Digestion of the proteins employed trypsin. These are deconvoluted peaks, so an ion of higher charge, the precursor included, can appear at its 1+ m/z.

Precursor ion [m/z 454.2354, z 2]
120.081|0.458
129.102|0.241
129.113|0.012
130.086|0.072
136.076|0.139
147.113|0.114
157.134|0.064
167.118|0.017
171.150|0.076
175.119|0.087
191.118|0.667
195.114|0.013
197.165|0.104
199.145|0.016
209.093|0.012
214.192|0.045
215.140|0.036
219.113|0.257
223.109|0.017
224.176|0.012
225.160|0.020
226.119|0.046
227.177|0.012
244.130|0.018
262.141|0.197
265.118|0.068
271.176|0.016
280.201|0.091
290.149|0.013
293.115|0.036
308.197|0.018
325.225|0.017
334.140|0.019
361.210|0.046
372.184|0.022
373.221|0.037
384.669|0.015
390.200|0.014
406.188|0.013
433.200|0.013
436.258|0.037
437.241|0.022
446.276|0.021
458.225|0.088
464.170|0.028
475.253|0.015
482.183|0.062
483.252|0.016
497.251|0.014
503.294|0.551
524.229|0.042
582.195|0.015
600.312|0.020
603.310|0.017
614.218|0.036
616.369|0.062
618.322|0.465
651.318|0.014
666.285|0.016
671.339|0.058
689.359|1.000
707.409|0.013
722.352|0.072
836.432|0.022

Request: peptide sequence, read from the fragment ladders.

The 2+ precursor ion, m/z 454.2354, has neutral mass 906.456 Da.

y ions: C-terminus first, starting mass water plus a proton (19.018):
y1 175.119: +156.101 = R
y ion 446.276: +271.157 = an unread stretch
y ion 503.294: +57.018 = G
y ion 618.322: +115.028 = D
y ion 689.359: +71.037 = A
y ion 836.432: +147.073 = F
The last y ion falls 71.03 short of MH+, which corresponds to A

b series, read from the N-terminus, starting from a proton (1.007):
b2 219.113: +218.106 = a gap that fits A + F (order open)
b3 290.149: +71.036 = A

The steps fix AFADG<gap 271.157>R, where a mass stands for residues that they leave open.

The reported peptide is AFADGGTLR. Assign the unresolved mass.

271.157 Da is GTL, whose residues add up to 271.153.
Peptide mass: 906.456 Da (calculated).

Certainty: 0.98
Fragment ions:
* 175.12 = y1
* 446.28 = y4
* 503.29 = y5
* 618.32 = y6
* 689.36 = y7
* 836.43 = y8
* 219.11 = b2
* 290.15 = b3
* 271.18 = y2-NH3
* 600.31 = y6-H2O
* 191.12 = a2
* 215.14 = int(TL)
* 334.14 = int(FAD)
* 120.08 = Imm-F
* 129.11 = Imm-R